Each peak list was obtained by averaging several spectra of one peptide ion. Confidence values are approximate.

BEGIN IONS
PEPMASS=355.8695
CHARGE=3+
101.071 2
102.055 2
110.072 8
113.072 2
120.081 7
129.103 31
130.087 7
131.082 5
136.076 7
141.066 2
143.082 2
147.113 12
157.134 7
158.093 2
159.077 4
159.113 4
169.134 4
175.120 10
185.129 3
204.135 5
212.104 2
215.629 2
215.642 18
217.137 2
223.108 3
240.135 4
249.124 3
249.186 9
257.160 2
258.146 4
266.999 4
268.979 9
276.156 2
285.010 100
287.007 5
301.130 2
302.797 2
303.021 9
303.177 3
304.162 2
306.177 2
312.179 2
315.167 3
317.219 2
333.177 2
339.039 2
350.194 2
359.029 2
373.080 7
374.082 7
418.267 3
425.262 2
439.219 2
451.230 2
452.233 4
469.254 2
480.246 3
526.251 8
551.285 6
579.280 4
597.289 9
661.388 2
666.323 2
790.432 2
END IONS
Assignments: 147.11 [y1]; 317.22 [y3]; 159.11 [y3++]; 418.27 [y4]; 661.39 [y6]; 790.43 [y7]; 469.25 [y8++]; 129.10 [y1-H2O]; 130.09 [y1-NH3]; 350.19 [precursor-NH3+++]; 102.06 [Imm-E]; 120.08 [Imm-F]
First choice: KFEKDTGIK - 90%
Modified residues: none
Chemical formula: C48H80N12O15
Calculated monoisotopic mass: 1064.5866 Da
Explained intensity: 19%
Bond coverage: 6 of 8
Source protein: Maltose/maltodextrin-binding periplasmic protein (malE, P0AEX9)
Organism: Escherichia coli
Residues whose order the peaks leave open: K4-D5, G7-I8

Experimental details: Sample species: Escherichia coli. MS2 fragmentation method: HCD.